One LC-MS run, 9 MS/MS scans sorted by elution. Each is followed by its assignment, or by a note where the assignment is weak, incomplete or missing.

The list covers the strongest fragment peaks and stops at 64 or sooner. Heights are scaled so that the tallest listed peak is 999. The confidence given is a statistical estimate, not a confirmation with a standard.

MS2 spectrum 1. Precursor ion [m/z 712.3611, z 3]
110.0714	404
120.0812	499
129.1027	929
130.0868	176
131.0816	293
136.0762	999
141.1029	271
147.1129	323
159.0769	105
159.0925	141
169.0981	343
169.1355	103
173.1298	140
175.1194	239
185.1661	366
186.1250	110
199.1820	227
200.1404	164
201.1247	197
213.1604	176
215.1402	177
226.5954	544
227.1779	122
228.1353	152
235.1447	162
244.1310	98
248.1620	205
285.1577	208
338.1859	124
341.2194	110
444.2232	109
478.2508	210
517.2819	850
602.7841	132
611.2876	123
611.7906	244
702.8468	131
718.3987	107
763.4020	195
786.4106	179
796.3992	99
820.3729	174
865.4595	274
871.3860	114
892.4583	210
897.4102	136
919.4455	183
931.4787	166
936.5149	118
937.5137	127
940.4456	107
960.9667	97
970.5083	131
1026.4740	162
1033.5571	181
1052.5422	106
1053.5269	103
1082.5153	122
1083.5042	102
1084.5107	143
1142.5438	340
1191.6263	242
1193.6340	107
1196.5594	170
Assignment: VLKPGSM(ox)YVSYEWVTTEK at M+2 - 0.65 / VLKP(ox)GSMYVSYEWVTTEK at M+2 - 0.10
Localization is not certain.
Identified fragments for the first candidate:
110.0714	404	none
120.0812	499	none
129.1027	929	y1-H2O
130.0868	176	y1-NH3
131.0816	293	none
136.0762	999	imm Y
141.1029	271	none
147.1129	323	y1
159.0769	105	none
159.0925	141	imm W
169.0981	343	none
169.1355	103	none
173.1298	140	none
175.1194	239	none
185.1661	366	a2
186.1250	110	none
199.1820	227	none
200.1404	164	none
201.1247	197	none
213.1604	176	b2
215.1402	177	none
226.5954	544	none
227.1779	122	none
228.1353	152	none
235.1447	162	none
244.1310	98	none
248.1620	205	none
285.1577	208	none
338.1859	124	none
341.2194	110	none
444.2232	109	none
478.2508	210	y4
517.2819	850	none
602.7841	132	none
611.2876	123	none
611.7906	244	none
702.8468	131	y11^2
718.3987	107	none
763.4020	195	y6
786.4106	179	none
796.3992	99	none
820.3729	174	none
865.4595	274	none
871.3860	114	none
892.4583	210	b8
897.4102	136	none
919.4455	183	none
931.4787	166	none
936.5149	118	none
937.5137	127	none
940.4456	107	none
960.9667	97	y16^2
970.5083	131	none
1026.4740	162	none
1033.5571	181	none
1052.5422	106	none
1053.5269	103	none
1082.5153	122	none
1083.5042	102	none
1084.5107	143	none
1142.5438	340	y9
1191.6263	242	none
1193.6340	107	none
1196.5594	170	none

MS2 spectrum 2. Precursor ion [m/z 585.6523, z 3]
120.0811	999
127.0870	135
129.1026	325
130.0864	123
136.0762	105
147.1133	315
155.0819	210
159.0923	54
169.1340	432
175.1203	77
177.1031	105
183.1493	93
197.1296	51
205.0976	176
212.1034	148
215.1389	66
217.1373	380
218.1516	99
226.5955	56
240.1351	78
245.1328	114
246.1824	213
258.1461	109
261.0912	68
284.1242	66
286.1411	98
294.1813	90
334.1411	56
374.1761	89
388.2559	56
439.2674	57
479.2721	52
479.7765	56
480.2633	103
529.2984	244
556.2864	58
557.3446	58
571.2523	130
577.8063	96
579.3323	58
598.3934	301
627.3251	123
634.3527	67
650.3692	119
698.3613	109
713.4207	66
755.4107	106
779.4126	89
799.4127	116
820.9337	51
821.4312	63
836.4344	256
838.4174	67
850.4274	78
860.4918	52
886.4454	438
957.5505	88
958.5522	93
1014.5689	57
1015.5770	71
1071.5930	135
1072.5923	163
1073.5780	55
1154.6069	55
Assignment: LMELLGPEKVDPADVK at M+1 - 0.99
Identified fragments:
120.0811	999	none
127.0870	135	none
129.1026	325	y1-H2O
130.0864	123	y1-NH3
136.0762	105	none
147.1133	315	y1
155.0819	210	none
159.0923	54	none
169.1340	432	none
175.1203	77	none
177.1031	105	none
183.1493	93	none
197.1296	51	none
205.0976	176	none
212.1034	148	none
215.1389	66	none
217.1373	380	a2
218.1516	99	none
226.5955	56	none
240.1351	78	none
245.1328	114	b2
246.1824	213	y2
258.1461	109	none
261.0912	68	none
284.1242	66	int(GPE)
286.1411	98	int(ADV)
294.1813	90	none
334.1411	56	none
374.1761	89	b3
388.2559	56	none
439.2674	57	none
479.2721	52	none
479.7765	56	none
480.2633	103	none
529.2984	244	y5
556.2864	58	none
557.3446	58	none
571.2523	130	none
577.8063	96	y11^2
579.3323	58	none
598.3934	301	none
627.3251	123	none
634.3527	67	y12^2
650.3692	119	none
698.3613	109	none
713.4207	66	none
755.4107	106	y14^2
779.4126	89	none
799.4127	116	none
820.9337	51	y15^2
821.4312	63	y15^2 iso1
836.4344	256	none
838.4174	67	none
850.4274	78	none
860.4918	52	none
886.4454	438	none
957.5505	88	none
958.5522	93	none
1014.5689	57	none
1015.5770	71	none
1071.5930	135	none
1072.5923	163	none
1073.5780	55	none
1154.6069	55	y11

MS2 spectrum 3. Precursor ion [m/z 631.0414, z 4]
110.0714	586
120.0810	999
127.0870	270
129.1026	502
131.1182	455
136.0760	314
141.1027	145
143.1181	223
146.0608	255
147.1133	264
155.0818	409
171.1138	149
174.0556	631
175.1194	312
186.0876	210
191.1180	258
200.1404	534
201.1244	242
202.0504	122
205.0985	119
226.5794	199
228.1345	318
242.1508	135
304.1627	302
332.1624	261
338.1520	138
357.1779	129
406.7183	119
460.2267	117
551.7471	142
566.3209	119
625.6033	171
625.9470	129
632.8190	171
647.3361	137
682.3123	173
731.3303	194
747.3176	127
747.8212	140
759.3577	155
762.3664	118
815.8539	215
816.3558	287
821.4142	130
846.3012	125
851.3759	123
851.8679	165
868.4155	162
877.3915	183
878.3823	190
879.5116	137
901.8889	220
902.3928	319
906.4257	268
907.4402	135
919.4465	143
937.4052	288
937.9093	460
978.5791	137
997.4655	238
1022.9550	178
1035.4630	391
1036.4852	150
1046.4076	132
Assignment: IW(diox)FGIATAHDFESHDDITEER - 0.40
Identified fragments:
110.0714	586	imm H
120.0810	999	imm F
127.0870	270	none
129.1026	502	none
131.1182	455	none
136.0760	314	none
141.1027	145	none
143.1181	223	none
146.0608	255	none
147.1133	264	none
155.0818	409	none
171.1138	149	none
174.0556	631	none
175.1194	312	y1
186.0876	210	none
191.1180	258	none
200.1404	534	none
201.1244	242	none
202.0504	122	none
205.0985	119	none
226.5794	199	none
228.1345	318	none
242.1508	135	int(GIA)
304.1627	302	y2
332.1624	261	b2
338.1520	138	none
357.1779	129	none
406.7183	119	none
460.2267	117	none
551.7471	142	none
566.3209	119	none
625.6033	171	b16^3
625.9470	129	none
632.8190	171	none
647.3361	137	y5
682.3123	173	none
731.3303	194	none
747.3176	127	none
747.8212	140	none
759.3577	155	none
762.3664	118	y6
815.8539	215	none
816.3558	287	none
821.4142	130	b7
846.3012	125	none
851.3759	123	none
851.8679	165	none
868.4155	162	none
877.3915	183	y7
878.3823	190	none
879.5116	137	none
901.8889	220	none
902.3928	319	none
906.4257	268	none
907.4402	135	none
919.4465	143	none
937.4052	288	none
937.9093	460	b16^2
978.5791	137	none
997.4655	238	none
1022.9550	178	none
1035.4630	391	none
1036.4852	150	none
1046.4076	132	none

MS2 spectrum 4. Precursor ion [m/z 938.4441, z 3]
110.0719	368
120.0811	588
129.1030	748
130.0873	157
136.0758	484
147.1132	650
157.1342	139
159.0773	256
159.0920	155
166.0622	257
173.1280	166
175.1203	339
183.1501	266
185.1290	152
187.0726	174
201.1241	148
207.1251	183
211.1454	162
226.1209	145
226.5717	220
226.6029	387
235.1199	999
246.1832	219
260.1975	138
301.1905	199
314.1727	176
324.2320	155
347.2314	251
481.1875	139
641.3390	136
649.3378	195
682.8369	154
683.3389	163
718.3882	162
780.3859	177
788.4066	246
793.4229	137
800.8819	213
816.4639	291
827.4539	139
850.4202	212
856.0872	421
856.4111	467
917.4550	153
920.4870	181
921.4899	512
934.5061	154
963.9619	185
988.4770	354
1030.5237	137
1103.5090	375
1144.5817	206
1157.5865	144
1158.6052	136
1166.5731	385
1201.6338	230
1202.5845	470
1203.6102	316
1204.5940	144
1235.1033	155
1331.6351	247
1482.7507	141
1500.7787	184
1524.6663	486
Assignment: MDPHSLVDLTEDKEVDAEFMYTVK at M+1 - 0.99
Identified fragments:
110.0719	368	imm H
120.0811	588	imm F
129.1030	748	y1-H2O
130.0873	157	y1-NH3
136.0758	484	imm Y
147.1132	650	y1
157.1342	139	none
159.0773	256	none
159.0920	155	none
166.0622	257	none
173.1280	166	none
175.1203	339	none
183.1501	266	none
185.1290	152	none
187.0726	174	none
201.1241	148	none
207.1251	183	none
211.1454	162	none
226.1209	145	none
226.5717	220	none
226.6029	387	none
235.1199	999	none
246.1832	219	y2
260.1975	138	none
301.1905	199	none
314.1727	176	none
324.2320	155	none
347.2314	251	y3
481.1875	139	b4
641.3390	136	y5
649.3378	195	int(PHSLVD)
682.8369	154	none
683.3389	163	none
718.3882	162	none
780.3859	177	b7
788.4066	246	y6
793.4229	137	none
800.8819	213	none
816.4639	291	none
827.4539	139	none
850.4202	212	none
856.0872	421	y22^3
856.4111	467	none
917.4550	153	y7
920.4870	181	none
921.4899	512	none
934.5061	154	none
963.9619	185	none
988.4770	354	y8
1030.5237	137	none
1103.5090	375	y9
1144.5817	206	none
1157.5865	144	y20-H2O^2
1158.6052	136	none
1166.5731	385	y20^2
1201.6338	230	none
1202.5845	470	y10
1203.6102	316	none
1204.5940	144	none
1235.1033	155	y21^2
1331.6351	247	y11
1482.7507	141	none
1500.7787	184	none
1524.6663	486	none

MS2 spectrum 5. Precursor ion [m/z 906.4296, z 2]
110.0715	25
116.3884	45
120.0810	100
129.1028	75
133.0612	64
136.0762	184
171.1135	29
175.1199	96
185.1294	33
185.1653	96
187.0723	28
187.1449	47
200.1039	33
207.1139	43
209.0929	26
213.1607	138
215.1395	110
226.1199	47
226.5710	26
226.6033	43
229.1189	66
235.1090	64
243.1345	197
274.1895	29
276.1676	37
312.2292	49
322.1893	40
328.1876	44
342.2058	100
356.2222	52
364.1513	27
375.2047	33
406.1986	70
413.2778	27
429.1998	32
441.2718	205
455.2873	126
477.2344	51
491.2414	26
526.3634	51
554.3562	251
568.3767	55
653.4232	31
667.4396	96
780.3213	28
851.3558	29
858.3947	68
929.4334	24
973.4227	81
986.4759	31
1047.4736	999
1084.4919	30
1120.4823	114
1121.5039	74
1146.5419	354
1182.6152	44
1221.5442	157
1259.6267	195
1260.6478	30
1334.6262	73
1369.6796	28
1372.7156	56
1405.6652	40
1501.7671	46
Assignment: LEYALTFDNC(cam)YVFR at M+1 - 0.99
Identified fragments:
110.0715	25	none
116.3884	45	none
120.0810	100	imm F
129.1028	75	none
133.0612	64	none
136.0762	184	imm Y
171.1135	29	none
175.1199	96	y1
185.1294	33	none
185.1653	96	none
187.0723	28	none
187.1449	47	none
200.1039	33	none
207.1139	43	none
209.0929	26	none
213.1607	138	none
215.1395	110	a2
226.1199	47	none
226.5710	26	none
226.6033	43	none
229.1189	66	none
235.1090	64	none
243.1345	197	b2
274.1895	29	none
276.1676	37	none
312.2292	49	none
322.1893	40	y2
328.1876	44	none
342.2058	100	none
356.2222	52	none
364.1513	27	int(EYA)
375.2047	33	none
406.1986	70	b3
413.2778	27	none
429.1998	32	none
441.2718	205	none
455.2873	126	none
477.2344	51	b4
491.2414	26	none
526.3634	51	none
554.3562	251	none
568.3767	55	none
653.4232	31	none
667.4396	96	none
780.3213	28	none
851.3558	29	none
858.3947	68	y6
929.4334	24	none
973.4227	81	y7
986.4759	31	none
1047.4736	999	none
1084.4919	30	none
1120.4823	114	y8
1121.5039	74	none
1146.5419	354	none
1182.6152	44	none
1221.5442	157	y9
1259.6267	195	none
1260.6478	30	none
1334.6262	73	y10
1369.6796	28	none
1372.7156	56	none
1405.6652	40	y11
1501.7671	46	none

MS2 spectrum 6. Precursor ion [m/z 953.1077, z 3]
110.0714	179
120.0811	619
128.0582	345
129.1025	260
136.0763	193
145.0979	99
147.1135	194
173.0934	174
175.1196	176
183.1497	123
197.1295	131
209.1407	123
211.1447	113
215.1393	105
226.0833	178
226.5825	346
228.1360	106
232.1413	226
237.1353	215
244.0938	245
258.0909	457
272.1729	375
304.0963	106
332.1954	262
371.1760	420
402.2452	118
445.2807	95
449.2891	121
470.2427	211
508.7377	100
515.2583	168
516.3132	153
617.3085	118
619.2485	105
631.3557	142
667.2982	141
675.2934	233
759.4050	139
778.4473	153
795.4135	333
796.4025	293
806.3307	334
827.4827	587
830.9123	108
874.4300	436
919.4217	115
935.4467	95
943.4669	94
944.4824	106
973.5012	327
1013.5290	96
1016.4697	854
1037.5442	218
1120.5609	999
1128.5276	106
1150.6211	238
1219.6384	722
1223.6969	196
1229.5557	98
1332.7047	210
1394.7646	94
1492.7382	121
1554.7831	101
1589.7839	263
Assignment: LTLNEDYGVAFN(deam)GGFNQPIMC(cam)GGEPR - 0.55 / LTLN(deam)EDYGVAFNGGFNQPIMC(cam)GGEPR - 0.10 / LTLNEDYGVAFNGGFNQPIMC(cam)GGEPR at M+1 - 0.10 / LTLNEDYGVAFNGGFN(deam)QPIMC(cam)GGEPR - 0.10
The extra dalton could be deamidation or an isotope peak.
Identified fragments for the first candidate:
110.0714	179	none
120.0811	619	imm F
128.0582	345	none
129.1025	260	none
136.0763	193	imm Y
145.0979	99	none
147.1135	194	none
173.0934	174	none
175.1196	176	y1
183.1497	123	none
197.1295	131	b2-H2O
209.1407	123	none
211.1447	113	none
215.1393	105	b2
226.0833	178	int(GGE-H2O)
226.5825	346	none
228.1360	106	int(GVA)
232.1413	226	none
237.1353	215	none
244.0938	245	int(GGE)
258.0909	457	none
272.1729	375	y2
304.0963	106	none
332.1954	262	none
371.1760	420	none
402.2452	118	none
445.2807	95	none
449.2891	121	none
470.2427	211	int(QPIM)
508.7377	100	y9^2
515.2583	168	y5
516.3132	153	none
617.3085	118	none
619.2485	105	none
631.3557	142	none
667.2982	141	none
675.2934	233	y6
759.4050	139	none
778.4473	153	none
795.4135	333	none
796.4025	293	none
806.3307	334	y7
827.4827	587	none
830.9123	108	none
874.4300	436	none
919.4217	115	y8
935.4467	95	none
943.4669	94	none
944.4824	106	none
973.5012	327	none
1013.5290	96	none
1016.4697	854	y9
1037.5442	218	none
1120.5609	999	none
1128.5276	106	none
1150.6211	238	none
1219.6384	722	none
1223.6969	196	none
1229.5557	98	none
1332.7047	210	none
1394.7646	94	none
1492.7382	121	none
1554.7831	101	none
1589.7839	263	none

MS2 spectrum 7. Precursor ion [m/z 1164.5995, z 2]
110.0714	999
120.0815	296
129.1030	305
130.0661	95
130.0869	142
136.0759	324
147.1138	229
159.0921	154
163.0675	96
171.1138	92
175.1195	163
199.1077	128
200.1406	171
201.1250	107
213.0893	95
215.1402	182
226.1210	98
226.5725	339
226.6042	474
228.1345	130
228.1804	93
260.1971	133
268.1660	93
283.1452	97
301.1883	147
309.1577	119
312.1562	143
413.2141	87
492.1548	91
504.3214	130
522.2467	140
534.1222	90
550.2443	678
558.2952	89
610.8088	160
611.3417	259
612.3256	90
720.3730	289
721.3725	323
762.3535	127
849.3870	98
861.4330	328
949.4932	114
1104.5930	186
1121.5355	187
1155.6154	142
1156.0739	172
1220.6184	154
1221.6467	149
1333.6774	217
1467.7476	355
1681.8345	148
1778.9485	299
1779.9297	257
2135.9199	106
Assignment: C(pyrocam)VAVHPTLPYVLSSSDDMLIK - 0.35
Identified fragments:
110.0714	999	imm H
120.0815	296	none
129.1030	305	y1-H2O
130.0661	95	none
130.0869	142	y1-NH3
136.0759	324	imm Y
147.1138	229	y1
159.0921	154	none
163.0675	96	none
171.1138	92	int(VA)
175.1195	163	none
199.1077	128	int(PT)
200.1406	171	none
201.1250	107	int(LS)
213.0893	95	none
215.1402	182	int(TL)
226.1210	98	none
226.5725	339	none
226.6042	474	none
228.1345	130	none
228.1804	93	none
260.1971	133	y2
268.1660	93	none
283.1452	97	none
301.1883	147	none
309.1577	119	none
312.1562	143	none
413.2141	87	none
492.1548	91	none
504.3214	130	y4
522.2467	140	a5
534.1222	90	none
550.2443	678	b5
558.2952	89	none
610.8088	160	b11^2
611.3417	259	none
612.3256	90	none
720.3730	289	none
721.3725	323	none
762.3535	127	none
849.3870	98	none
861.4330	328	b8
949.4932	114	y17-H2O^2
1104.5930	186	none
1121.5355	187	b10
1155.6154	142	none
1156.0739	172	precursor-NH3^2
1220.6184	154	b11
1221.6467	149	none
1333.6774	217	b12
1467.7476	355	y13
1681.8345	148	none
1778.9485	299	y16
1779.9297	257	none
2135.9199	106	none

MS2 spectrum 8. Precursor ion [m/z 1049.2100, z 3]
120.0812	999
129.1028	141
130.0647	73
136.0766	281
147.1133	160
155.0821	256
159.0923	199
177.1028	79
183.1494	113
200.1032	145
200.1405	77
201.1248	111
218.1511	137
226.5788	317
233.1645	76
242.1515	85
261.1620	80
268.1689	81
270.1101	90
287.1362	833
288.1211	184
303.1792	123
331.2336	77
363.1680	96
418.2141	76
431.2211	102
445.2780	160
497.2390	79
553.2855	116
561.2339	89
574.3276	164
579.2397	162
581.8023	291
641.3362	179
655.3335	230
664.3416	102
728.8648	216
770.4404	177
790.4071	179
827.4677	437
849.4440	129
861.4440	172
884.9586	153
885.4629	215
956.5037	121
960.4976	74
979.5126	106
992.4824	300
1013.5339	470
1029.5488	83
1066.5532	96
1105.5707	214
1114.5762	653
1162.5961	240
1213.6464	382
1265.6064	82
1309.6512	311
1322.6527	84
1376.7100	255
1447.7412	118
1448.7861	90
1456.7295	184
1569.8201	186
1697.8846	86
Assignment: NGRLAMFAMLGFFIQAYVTGEGPVENLAK at M+1 - 0.99
Identified fragments:
120.0812	999	imm F
129.1028	141	y1-H2O
130.0647	73	none
136.0766	281	imm Y
147.1133	160	y1
155.0821	256	int(GP)
159.0923	199	none
177.1028	79	none
183.1494	113	none
200.1032	145	int(QA)
200.1405	77	y2-H2O
201.1248	111	y2-NH3
218.1511	137	y2
226.5788	317	none
233.1645	76	int(FI-CO)
242.1515	85	int(IQ)
261.1620	80	int(FI)
268.1689	81	none
270.1101	90	int(TGE-H2O)
287.1362	833	none
288.1211	184	int(TGE)
303.1792	123	none
331.2336	77	y3
363.1680	96	int(QAY)
418.2141	76	none
431.2211	102	b8^2
445.2780	160	y4
497.2390	79	none
553.2855	116	b10^2
561.2339	89	none
574.3276	164	y5
579.2397	162	none
581.8023	291	b11^2
641.3362	179	none
655.3335	230	b12^2
664.3416	102	none
728.8648	216	b13^2
770.4404	177	y7
790.4071	179	b7
827.4677	437	y8
849.4440	129	b15^2
861.4440	172	b8
884.9586	153	b16^2
885.4629	215	b16^2 iso1
956.5037	121	y9
960.4976	74	none
979.5126	106	none
992.4824	300	b9
1013.5339	470	y10
1029.5488	83	none
1066.5532	96	b19^2
1105.5707	214	b10
1114.5762	653	y11
1162.5961	240	b11
1213.6464	382	y12
1265.6064	82	none
1309.6512	311	b12
1322.6527	84	none
1376.7100	255	y13
1447.7412	118	y14
1448.7861	90	none
1456.7295	184	b13
1569.8201	186	b14
1697.8846	86	b15

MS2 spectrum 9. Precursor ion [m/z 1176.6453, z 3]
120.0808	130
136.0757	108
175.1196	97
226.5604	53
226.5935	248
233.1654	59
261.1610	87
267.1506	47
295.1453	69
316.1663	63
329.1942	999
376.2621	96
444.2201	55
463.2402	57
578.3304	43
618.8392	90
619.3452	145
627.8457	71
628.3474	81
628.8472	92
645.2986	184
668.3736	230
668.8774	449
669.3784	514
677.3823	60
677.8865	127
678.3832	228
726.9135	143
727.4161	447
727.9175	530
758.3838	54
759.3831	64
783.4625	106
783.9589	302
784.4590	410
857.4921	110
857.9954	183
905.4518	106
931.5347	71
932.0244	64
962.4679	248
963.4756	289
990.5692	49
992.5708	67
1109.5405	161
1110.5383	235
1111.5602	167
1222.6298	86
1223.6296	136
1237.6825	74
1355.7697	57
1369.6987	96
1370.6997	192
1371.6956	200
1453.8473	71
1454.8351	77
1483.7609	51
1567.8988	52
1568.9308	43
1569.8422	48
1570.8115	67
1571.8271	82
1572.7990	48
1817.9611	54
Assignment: (fo)-M(ox)LTLKLFVYTVVIFFVSLFIFGFLSNDPGR - 0.85
Identified fragments:
120.0808	130	imm F
136.0757	108	imm Y
175.1196	97	y1
226.5604	53	none
226.5935	248	none
233.1654	59	int(LF-CO)
261.1610	87	int(LF)
267.1506	47	int(FF-CO)
295.1453	69	int(FF)
316.1663	63	none
329.1942	999	y3
376.2621	96	none
444.2201	55	y4
463.2402	57	none
578.3304	43	none
618.8392	90	b10-H2O^2
619.3452	145	none
627.8457	71	b10^2
628.3474	81	b10^2 iso1
628.8472	92	b10^2 iso2
645.2986	184	y6
668.3736	230	b11-H2O^2
668.8774	449	b11-NH3^2
669.3784	514	b11-NH3^2 iso1
677.3823	60	b11^2
677.8865	127	none
678.3832	228	none
726.9135	143	b12^2
727.4161	447	b6-NH3
727.9175	530	none
758.3838	54	y7
759.3831	64	none
783.4625	106	b13^2
783.9589	302	none
784.4590	410	none
857.4921	110	none
857.9954	183	none
905.4518	106	y8
931.5347	71	none
932.0244	64	none
962.4679	248	y9
963.4756	289	y9 iso1
990.5692	49	b8
992.5708	67	none
1109.5405	161	y10
1110.5383	235	none
1111.5602	167	none
1222.6298	86	y11
1223.6296	136	none
1237.6825	74	none
1355.7697	57	none
1369.6987	96	y12
1370.6997	192	none
1371.6956	200	none
1453.8473	71	none
1454.8351	77	none
1483.7609	51	none
1567.8988	52	none
1568.9308	43	none
1569.8422	48	none
1570.8115	67	none
1571.8271	82	none
1572.7990	48	none
1817.9611	54	none

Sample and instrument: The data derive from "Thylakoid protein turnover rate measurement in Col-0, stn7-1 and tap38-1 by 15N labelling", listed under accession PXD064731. Source species: Arabidopsis thaliana. Thylakoid proteins reduced (TCEP), alkylated (iodoacetamide), trypsin in-solution digest, C18 desalting; nano-LC (Ultimate 3000, PepMap C18) on Orbitrap Exploris 240 with a long acetonitrile gradient; 15N metabolic labelling for turnover. Sample conditions: strain: Col-0; genotype: wild type; treatment: 15N metabolic labelling. Proteolytic enzyme: trypsin. Spectra were acquired by HCD fragmentation; the instrument was Orbitrap Exploris 240.